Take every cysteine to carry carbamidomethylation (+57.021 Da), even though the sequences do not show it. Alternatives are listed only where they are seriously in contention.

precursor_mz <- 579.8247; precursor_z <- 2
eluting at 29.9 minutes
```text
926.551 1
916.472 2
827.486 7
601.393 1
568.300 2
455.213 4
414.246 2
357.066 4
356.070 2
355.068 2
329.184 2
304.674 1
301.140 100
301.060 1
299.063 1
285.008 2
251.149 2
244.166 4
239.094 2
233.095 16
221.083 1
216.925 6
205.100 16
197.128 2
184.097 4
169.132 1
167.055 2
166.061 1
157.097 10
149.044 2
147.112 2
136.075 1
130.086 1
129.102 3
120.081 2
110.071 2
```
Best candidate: TMVPEK[Succinyl]LLK [99%]
Precursor error: -1.5 ppm | Cleavages seen: 4 of 8 | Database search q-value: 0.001 | Source protein: Clathrin coat assembly protein AP180 (Snap91, Q61548) | Protein positions: 158-166 | Taxon: Mus musculus | Measured neutral mass: 1157.635 Da | Order not shown by the fragments: T1-M2, P4-E5, K6-L8
Labelled peaks:
129.102	y1-H2O
130.086	y1-NH3
147.112	y1
205.100	a2
233.095	b2
414.246	y6²⁺
455.213	internal PEK[Succinyl]
568.300	internal PEK[Succinyl]L
601.393	y4
827.486	y6
926.551	y7

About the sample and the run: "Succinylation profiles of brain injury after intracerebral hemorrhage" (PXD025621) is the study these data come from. Organism of origin: Mus musculus. The study asks how lysine succinylation of brain proteins changes after intracerebral hemorrhage in mice. Hemorrhage was induced by collagenase injection into the left striatum, with saline-injected sham controls. Brain tissue was taken 3 days later for label-free quantitative succinylproteomics, with three biological replicates per group. Sample conditions: strain: C57BL/6; material: brain tissue; treatment: sham (saline injection); time: 3 days after surgery; extract: succinyllysine-enriched peptides. The digest was prepared with trypsin. Fragmentation was carried out by HCD, with Q Exactive HF as the instrument.